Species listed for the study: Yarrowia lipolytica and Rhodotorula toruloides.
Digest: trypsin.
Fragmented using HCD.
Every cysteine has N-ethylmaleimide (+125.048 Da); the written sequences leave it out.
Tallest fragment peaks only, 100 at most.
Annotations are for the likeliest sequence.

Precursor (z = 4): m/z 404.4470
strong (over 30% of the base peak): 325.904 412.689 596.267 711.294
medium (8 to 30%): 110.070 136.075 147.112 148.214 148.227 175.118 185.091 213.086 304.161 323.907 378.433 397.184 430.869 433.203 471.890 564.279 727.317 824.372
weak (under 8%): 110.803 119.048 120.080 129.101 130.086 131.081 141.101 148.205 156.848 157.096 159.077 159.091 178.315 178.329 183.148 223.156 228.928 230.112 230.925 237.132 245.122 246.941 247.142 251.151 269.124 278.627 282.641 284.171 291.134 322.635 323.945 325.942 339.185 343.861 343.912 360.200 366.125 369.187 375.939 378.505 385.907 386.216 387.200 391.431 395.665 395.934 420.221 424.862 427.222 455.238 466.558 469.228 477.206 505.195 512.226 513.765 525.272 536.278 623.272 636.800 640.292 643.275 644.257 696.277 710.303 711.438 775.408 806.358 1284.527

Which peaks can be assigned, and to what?
y1 = 147.112, y2 = 284.171, y3 = 512.226, y4 = 640.292, y5 = 727.317, y6 = 824.372, y6++ = 412.689, y7++ = 469.228, y9+++ = 397.184, y10+++ = 430.869, y1-H2O = 129.101, y1-NH3 = 130.086, y5-NH3 = 710.303, y6-H2O = 806.358, y10-H2O++ = 636.800, b7-H2O++ = 387.200, internal PITDH = 564.279, imm. H = 110.070

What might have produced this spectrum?
NPITDHLPSQCHK, secure

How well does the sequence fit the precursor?
The theoretical value, m/z 404.4478, yields a relative error of -1.9 ppm.

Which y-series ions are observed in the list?
y1, y2, y3, y4, y5, y6, y7, y9 and y10.

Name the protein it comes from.
RHTO0S08e00540g1_1 (RHTO0S_08e00540g, A0A061B1K1, Rhodotorula toruloides), residues 211 to 223 (shared; other genes: 2).